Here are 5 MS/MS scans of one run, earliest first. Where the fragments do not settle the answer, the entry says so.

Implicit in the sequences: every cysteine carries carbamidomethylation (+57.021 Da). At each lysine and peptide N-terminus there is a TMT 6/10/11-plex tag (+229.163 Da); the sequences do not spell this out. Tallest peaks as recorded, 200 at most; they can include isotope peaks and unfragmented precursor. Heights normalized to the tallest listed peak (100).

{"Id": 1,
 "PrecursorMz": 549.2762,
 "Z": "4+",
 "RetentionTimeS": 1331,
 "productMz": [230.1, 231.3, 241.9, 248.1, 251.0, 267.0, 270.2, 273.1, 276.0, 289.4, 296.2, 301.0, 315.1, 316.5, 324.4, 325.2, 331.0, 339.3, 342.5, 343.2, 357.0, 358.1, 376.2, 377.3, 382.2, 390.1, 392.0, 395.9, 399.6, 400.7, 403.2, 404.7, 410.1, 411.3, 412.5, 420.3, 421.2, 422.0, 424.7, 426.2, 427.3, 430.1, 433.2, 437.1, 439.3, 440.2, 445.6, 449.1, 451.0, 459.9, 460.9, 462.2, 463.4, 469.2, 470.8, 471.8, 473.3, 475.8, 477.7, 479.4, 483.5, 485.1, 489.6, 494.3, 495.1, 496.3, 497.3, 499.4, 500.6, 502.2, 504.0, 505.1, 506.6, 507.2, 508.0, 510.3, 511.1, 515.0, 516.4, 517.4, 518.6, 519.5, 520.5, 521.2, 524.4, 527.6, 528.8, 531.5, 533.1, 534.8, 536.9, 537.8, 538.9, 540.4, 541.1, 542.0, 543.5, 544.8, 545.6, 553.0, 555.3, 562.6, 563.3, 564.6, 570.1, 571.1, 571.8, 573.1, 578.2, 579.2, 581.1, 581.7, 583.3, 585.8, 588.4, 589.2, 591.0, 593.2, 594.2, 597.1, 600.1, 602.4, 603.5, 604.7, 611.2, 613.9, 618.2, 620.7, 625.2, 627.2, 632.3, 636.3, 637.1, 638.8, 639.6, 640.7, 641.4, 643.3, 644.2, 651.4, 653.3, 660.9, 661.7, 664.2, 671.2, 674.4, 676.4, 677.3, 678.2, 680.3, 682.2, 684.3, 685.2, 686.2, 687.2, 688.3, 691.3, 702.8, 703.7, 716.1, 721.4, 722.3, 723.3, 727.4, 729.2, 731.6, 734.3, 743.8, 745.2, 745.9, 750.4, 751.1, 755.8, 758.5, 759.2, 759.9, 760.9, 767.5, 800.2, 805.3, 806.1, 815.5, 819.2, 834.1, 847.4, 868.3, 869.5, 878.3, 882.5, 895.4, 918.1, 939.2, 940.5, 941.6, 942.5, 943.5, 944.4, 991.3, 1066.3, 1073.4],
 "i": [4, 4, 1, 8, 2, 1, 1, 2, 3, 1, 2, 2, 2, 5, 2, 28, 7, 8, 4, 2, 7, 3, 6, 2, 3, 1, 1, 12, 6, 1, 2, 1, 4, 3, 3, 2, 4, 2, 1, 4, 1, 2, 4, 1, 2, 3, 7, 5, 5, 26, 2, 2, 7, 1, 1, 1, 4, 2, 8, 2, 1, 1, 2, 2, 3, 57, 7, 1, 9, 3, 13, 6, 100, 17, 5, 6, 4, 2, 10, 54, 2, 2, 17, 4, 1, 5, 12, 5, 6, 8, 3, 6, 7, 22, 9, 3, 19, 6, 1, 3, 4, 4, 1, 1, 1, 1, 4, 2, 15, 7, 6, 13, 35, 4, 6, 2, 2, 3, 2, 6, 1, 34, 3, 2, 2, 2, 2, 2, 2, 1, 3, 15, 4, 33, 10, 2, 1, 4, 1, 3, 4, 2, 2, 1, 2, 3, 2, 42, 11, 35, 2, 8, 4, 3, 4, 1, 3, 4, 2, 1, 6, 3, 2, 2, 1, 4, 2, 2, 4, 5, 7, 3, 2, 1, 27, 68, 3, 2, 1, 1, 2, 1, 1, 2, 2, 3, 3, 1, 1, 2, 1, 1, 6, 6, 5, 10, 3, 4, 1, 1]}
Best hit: GVSGFP[Oxidation]GADGIP[Oxidation]GHP[Oxidation]GQGGPR
Assignment confidence: 0.70
Not ruled out: n/a
Observed mass: 2193.076 Da
Peak annotations: 684.3 y7, 496.3 y10 2+, 581.7 y12 2+, 638.8 y13 2+, 759.2 y16 2+, 506.6 y16 3+, 473.3 b3, 677.3 b5, 339.3 b5 2+, 395.9 b6 2+, 847.4 b7, 459.9 b8 2+, 517.4 b9 2+, 602.4 b11 2+, 678.2 b5 isotope, 685.2 y7 isotope

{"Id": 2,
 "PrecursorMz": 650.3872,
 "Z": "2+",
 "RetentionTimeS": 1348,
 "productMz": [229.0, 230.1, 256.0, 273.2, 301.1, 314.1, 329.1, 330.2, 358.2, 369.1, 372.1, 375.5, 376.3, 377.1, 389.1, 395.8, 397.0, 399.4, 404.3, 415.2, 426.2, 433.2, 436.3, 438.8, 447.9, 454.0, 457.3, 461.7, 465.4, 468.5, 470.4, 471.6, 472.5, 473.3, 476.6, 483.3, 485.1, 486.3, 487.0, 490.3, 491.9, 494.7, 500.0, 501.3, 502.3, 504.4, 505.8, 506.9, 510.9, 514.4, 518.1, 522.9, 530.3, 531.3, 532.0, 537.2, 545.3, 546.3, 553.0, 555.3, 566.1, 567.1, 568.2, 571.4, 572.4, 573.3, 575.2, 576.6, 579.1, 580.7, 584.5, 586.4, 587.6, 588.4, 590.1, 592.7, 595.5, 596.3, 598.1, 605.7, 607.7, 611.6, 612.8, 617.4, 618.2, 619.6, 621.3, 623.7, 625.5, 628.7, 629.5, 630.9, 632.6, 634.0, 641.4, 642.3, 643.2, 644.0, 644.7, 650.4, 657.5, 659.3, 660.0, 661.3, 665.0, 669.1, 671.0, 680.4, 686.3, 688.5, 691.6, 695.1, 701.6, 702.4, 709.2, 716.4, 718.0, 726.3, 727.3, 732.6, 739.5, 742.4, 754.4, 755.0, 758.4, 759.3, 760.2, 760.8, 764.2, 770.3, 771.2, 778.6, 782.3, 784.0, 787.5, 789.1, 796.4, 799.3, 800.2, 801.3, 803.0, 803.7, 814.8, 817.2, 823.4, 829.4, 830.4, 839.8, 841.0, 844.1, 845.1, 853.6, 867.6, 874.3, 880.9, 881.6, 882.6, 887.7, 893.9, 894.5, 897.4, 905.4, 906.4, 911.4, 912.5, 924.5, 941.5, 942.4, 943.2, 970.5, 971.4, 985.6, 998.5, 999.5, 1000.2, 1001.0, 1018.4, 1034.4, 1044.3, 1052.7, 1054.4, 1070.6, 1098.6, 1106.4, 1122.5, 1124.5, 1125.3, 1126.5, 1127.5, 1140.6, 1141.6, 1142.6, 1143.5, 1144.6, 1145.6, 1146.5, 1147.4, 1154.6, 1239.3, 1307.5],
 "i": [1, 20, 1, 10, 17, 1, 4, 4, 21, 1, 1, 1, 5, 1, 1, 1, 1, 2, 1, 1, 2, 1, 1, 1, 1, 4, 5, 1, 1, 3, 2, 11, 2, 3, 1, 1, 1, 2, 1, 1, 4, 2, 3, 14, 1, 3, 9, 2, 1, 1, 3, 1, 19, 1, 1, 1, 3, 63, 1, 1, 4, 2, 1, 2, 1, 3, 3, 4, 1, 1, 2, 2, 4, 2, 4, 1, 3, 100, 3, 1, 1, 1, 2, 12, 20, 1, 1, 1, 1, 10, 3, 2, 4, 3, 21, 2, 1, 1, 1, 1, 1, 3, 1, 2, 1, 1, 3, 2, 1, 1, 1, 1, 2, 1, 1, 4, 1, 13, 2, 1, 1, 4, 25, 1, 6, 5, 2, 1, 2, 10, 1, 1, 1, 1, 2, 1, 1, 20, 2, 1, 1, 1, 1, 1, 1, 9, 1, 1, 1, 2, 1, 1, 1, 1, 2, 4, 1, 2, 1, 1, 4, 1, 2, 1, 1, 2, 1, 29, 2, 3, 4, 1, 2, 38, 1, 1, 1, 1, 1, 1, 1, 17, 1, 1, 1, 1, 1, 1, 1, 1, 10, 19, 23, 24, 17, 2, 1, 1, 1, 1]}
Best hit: AGP[Oxidation]P[Oxidation]GLP[Oxidation]GK
Assignment confidence: 0.75
Not ruled out: n/a
Observed mass: 1298.760 Da
Peak annotations: 376.3 y1, 546.3 y3, 716.4 y5, 829.4 y6, 942.4 y7, 471.6 y7 2+, 999.5 y8, 301.1 b1, 358.2 b2, 754.4 b6, 906.4 b8-H2O, 273.2 a1, 726.3 a6, 377.1 y1 isotope, 830.4 y6 isotope

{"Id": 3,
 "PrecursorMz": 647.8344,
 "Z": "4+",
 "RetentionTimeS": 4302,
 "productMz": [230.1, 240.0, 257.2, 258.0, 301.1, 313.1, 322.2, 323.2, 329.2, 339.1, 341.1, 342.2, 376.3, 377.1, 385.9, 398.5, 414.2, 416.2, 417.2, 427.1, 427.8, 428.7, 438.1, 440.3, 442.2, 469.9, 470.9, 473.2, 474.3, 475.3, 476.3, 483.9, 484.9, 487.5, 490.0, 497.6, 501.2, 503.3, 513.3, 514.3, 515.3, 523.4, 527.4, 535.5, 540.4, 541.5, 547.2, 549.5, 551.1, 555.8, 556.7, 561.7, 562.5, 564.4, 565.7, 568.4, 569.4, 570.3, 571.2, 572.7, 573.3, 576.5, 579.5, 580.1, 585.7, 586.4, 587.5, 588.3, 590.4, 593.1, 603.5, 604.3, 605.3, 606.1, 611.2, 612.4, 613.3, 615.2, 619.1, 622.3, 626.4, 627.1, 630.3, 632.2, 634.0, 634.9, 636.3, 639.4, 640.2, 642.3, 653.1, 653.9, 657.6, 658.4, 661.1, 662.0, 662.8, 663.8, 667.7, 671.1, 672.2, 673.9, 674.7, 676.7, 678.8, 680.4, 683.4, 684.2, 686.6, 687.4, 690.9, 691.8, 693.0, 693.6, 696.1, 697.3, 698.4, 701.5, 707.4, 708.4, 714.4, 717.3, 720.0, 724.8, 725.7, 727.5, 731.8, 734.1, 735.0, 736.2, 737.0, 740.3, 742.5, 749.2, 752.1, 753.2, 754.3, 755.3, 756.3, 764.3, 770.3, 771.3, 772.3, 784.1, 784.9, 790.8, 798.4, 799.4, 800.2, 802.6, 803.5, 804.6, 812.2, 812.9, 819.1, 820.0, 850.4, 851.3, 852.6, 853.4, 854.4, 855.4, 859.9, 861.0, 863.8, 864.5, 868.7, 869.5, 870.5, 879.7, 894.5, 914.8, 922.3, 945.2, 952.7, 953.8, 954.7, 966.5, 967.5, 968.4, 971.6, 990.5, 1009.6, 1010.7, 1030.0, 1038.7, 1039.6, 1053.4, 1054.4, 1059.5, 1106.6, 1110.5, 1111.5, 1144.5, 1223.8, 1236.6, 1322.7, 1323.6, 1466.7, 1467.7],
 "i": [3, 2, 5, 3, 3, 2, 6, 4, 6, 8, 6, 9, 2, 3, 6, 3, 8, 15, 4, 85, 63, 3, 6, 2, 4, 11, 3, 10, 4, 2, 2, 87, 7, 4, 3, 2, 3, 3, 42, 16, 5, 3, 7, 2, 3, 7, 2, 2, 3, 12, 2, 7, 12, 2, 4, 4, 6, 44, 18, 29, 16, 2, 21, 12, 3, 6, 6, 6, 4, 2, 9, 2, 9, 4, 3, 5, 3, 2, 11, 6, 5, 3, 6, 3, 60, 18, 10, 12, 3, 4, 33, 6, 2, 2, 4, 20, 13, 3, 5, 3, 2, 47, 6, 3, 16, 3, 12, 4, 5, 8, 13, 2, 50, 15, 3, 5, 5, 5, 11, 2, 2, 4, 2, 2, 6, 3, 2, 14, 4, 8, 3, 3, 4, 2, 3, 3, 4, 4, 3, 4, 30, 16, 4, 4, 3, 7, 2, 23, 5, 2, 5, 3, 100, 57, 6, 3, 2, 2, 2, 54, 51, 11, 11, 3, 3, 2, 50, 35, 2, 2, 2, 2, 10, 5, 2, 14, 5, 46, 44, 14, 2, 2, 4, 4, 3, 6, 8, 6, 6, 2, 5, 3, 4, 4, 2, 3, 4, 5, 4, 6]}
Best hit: GEP[Oxidation]GPP[Oxidation]GLP[Oxidation]GSVGSP[Oxidation]GVP[Oxidation]GIGPP[Oxidation]GAR
Assignment confidence: 0.30
Not ruled out: n/a
Observed mass: 2587.308 Da
Peak annotations: 513.3 y5, 570.3 y6, 740.3 y8, 1009.6 y11, 605.3 y13 2+, 634.0 y14 2+, 812.2 y18 2+, 966.5 b8, 483.9 b8 2+, 1322.7 b12, 662.0 b12 2+, 690.9 b13 2+, 1466.7 b14, 734.1 b14 2+, 342.2 y7 2+ or b5 2+, 416.2 y4 or b2, 427.1 y9 2+ or b7 2+, 683.4 y7 or y15 2+, 853.4 y9 or b7, 868.7 y19 2+ or b17 2+, 953.8 y21 2+ or b19 2+, 514.3 y5 isotope, 571.2 y6 isotope

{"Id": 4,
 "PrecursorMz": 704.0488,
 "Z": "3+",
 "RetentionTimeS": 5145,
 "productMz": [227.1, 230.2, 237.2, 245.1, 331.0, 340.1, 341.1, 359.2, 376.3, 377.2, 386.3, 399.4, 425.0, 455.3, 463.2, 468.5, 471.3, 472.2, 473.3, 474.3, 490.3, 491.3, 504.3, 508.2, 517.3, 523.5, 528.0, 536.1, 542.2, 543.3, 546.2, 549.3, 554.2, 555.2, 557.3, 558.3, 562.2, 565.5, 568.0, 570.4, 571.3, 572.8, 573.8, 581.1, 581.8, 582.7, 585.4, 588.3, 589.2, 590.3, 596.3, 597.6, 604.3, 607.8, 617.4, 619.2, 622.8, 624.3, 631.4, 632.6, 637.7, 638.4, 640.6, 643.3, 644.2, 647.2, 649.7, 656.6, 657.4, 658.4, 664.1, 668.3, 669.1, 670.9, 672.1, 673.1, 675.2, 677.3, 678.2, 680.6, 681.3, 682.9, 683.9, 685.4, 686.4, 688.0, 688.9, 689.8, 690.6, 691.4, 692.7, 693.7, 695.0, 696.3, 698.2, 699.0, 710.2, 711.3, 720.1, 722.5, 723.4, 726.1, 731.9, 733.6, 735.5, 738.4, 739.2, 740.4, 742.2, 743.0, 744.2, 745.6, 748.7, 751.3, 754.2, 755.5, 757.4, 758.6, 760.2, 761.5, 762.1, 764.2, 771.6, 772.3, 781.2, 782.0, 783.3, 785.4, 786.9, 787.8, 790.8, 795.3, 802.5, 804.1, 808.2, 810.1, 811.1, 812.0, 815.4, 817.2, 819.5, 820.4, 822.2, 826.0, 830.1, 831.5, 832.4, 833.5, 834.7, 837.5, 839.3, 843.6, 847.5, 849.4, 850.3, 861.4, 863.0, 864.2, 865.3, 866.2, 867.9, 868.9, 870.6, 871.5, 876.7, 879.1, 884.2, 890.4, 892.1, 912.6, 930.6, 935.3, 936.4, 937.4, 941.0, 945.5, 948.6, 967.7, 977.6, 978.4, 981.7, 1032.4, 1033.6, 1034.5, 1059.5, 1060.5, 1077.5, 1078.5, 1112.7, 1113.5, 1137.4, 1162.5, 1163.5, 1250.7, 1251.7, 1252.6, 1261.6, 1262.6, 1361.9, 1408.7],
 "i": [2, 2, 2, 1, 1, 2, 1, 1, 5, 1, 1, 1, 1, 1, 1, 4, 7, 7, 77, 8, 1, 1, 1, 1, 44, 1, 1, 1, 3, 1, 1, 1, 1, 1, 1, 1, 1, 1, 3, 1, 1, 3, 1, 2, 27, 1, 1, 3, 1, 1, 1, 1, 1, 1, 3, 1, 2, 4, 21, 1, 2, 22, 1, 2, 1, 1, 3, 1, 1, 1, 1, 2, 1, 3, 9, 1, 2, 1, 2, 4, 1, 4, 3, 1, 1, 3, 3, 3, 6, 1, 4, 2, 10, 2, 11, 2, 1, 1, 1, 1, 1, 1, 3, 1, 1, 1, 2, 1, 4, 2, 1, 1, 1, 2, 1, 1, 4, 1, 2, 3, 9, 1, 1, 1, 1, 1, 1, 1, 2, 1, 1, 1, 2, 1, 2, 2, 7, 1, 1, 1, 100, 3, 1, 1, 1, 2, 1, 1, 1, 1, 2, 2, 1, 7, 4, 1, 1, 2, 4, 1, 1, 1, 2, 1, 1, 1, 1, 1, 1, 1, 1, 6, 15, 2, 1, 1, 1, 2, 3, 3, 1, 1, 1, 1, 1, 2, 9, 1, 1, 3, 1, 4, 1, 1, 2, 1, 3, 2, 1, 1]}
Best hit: RLNTFGDEVFNDPK
Assignment confidence: 0.99
Not ruled out: n/a
Explained intensity: 51%
Bond coverage: 6 of 13
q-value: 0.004
Organism: Homo sapiens
Observed mass: 2109.125 Da
Peak annotations: 376.3 y1, 473.3 y2, 588.3 y3, 849.4 y5, 1077.5 y7, 517.3 b7 2+, 1162.5 b8, 581.8 b8 2+, 1261.6 b9, 631.4 b9 2+, 762.1 b11 2+, 819.5 b12 2+, 689.8 y10-H2O 2+, 572.8 b8-H2O 2+, 471.3 a2, 698.2 precursor-H2O 3+, 377.2 y1 isotope, 474.3 y2 isotope, 589.2 y3 isotope, 850.3 y5 isotope, 1078.5 y7 isotope, 1163.5 b8 isotope, 1262.6 b9 isotope

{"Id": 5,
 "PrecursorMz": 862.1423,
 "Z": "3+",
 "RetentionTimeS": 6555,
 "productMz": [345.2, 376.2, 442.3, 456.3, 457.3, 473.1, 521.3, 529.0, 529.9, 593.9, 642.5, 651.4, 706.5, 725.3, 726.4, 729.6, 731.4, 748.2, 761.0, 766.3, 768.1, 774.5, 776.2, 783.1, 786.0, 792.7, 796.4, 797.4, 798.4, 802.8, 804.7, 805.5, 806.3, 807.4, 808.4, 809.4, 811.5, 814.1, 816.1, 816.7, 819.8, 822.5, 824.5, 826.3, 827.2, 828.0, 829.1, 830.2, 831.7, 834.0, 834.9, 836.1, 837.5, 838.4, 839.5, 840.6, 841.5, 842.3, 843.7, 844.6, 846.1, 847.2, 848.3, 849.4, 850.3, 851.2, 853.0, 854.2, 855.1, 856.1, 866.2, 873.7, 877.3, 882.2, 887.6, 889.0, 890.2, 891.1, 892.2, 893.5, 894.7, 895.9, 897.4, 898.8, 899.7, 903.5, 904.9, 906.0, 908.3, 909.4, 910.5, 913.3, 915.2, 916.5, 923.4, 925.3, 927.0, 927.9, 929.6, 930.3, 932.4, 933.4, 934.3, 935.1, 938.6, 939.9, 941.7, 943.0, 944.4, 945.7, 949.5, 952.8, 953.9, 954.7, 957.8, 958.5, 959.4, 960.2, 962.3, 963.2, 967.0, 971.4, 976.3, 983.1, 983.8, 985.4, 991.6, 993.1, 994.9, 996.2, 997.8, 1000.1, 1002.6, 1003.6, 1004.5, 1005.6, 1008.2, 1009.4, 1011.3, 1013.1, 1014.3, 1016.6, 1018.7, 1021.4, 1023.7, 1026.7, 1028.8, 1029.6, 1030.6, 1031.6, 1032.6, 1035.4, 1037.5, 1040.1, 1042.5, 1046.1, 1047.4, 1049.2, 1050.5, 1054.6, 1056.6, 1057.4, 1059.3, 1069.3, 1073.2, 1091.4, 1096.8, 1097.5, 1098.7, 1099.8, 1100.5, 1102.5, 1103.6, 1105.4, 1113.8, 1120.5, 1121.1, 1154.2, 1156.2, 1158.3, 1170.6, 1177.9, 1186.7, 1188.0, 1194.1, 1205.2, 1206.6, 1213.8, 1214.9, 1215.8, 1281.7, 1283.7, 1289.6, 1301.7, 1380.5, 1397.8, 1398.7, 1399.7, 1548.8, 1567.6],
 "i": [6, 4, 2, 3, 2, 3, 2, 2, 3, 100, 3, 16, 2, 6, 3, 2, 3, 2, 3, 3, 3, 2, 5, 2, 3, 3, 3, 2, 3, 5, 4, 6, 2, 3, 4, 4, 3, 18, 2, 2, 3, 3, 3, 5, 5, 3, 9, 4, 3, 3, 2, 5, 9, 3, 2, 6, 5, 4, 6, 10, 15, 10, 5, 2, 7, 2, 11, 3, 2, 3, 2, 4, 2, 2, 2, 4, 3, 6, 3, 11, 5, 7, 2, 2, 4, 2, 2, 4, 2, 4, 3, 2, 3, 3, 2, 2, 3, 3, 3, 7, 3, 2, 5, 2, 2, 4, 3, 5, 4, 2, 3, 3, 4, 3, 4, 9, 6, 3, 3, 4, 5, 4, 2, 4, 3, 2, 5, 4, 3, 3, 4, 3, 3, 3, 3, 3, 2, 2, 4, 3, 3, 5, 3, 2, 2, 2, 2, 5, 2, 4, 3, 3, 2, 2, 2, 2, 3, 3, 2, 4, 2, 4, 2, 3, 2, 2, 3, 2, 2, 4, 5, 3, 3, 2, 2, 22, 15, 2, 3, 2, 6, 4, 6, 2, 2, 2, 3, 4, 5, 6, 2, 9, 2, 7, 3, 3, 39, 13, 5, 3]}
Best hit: DPSGLSGDVLIN[Deamidated]GAPRPANFK
Assignment confidence: 0.99
Not ruled out: n/a
Explained intensity: 29%
Bond coverage: 7 of 20
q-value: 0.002
Organism: Homo sapiens
Observed mass: 2583.405 Da
Peak annotations: 805.5 y5, 1186.7 y9, 593.9 y9 2+, 1301.7 y10, 651.4 y10 2+, 814.1 y13 2+, 1120.5 y20 2+, 345.2 b1, 442.3 b2, 958.5 b8, 1170.6 b10, 1283.7 b11, 1398.7 b12, 806.3 y5 isotope, 959.4 b8 isotope, 1399.7 b12 isotope

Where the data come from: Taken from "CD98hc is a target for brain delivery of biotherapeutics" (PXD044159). The sample was prepared from Homo sapiens. The peptides result from digestion with trypsin. Spectra from Orbitrap Fusion, fragmentation method CID. Fragments were measured at unit resolution, so match them within 0.5 m/z.